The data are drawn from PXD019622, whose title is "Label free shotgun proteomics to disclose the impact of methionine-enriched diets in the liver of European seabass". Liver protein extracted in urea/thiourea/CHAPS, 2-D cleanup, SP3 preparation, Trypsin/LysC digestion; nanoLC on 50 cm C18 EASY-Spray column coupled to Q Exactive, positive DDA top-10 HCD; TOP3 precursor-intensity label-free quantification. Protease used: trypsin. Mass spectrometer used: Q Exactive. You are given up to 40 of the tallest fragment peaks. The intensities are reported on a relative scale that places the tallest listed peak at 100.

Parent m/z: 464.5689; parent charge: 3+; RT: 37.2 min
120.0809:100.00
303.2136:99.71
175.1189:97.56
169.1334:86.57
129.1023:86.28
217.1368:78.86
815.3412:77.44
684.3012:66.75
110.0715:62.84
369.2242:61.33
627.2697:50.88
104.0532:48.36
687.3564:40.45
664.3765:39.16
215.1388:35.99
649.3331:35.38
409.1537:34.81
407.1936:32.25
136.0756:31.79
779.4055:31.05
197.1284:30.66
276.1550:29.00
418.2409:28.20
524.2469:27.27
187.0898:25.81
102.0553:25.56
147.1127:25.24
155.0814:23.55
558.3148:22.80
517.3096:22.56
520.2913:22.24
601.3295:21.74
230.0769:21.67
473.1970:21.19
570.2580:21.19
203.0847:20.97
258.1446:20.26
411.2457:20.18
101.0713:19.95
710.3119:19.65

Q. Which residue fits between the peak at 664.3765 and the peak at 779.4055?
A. For a gap of 115.0290, the match is aspartate (D), with residue mass 115.0269.

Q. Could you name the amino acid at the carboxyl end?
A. The residue is arginine (R).

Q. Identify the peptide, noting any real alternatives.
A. QAIDNADFVDKR (almost certain, 99%)

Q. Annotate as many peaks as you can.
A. {"imm(F)": 120.0809, "y2": 303.2136, "y1": 175.1189, "y5": 664.3765, "y6": 779.4055, "y3": 418.2409, "b5-H2O": 524.2469, "y4": 517.3096, "a1": 101.0713, "b7-H2O": 710.3119}